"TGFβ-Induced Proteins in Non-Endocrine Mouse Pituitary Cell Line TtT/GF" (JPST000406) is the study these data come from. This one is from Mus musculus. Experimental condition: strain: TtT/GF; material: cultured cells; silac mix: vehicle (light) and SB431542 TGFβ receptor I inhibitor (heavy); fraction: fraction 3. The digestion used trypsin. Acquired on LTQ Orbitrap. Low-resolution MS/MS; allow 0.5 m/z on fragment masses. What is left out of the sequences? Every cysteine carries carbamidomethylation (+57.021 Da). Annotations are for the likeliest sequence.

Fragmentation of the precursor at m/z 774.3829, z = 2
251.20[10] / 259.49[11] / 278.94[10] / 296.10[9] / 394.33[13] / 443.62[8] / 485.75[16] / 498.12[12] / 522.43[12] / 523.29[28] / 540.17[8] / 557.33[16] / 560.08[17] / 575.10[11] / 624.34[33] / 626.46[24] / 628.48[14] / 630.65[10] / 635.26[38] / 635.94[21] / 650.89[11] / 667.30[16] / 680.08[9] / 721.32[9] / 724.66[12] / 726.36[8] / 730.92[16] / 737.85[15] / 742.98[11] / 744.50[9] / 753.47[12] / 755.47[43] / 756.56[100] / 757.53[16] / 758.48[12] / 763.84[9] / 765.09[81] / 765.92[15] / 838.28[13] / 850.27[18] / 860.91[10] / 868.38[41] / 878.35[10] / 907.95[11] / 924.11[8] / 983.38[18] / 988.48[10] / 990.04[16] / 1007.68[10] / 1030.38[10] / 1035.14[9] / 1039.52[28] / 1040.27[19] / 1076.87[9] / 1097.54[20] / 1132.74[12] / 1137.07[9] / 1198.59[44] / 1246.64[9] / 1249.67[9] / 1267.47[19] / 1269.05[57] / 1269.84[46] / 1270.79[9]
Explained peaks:
* 394.33 = y3
* 523.29 = y4
* 624.34 = y5
* 755.47 = y6
* 868.38 = y7
* 983.38 = y8
* 1097.54 = y9
* 1198.59 = y10
* 635.26 = y11++
* 278.94 = b2
* 680.08 = b6
* 1267.47 = b11
* 1249.67 = b11-H2O
* 251.20 = a2
* 765.09 = parent-H2O++
Call: FMATNDLMTELQK(+6.02)
Match confidence: confident, 99%
Mods: a heavy SILAC label on K13
Molecular formula: C60[13C]6H108N16O22S2
Precursor mass error: +2.9 ppm
Matched intensity: 35%
Bond coverage: 10 of 12
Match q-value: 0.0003
Protein: Cullin-associated NEDD8-dissociated protein 1 (Cand1, Q6ZQ38)
Protein positions: 24-36
Protein's organism: Mus musculus
Observed mass: 1546.751 Da
Order not fixed by the main ion series: F1-M2, Q12-K13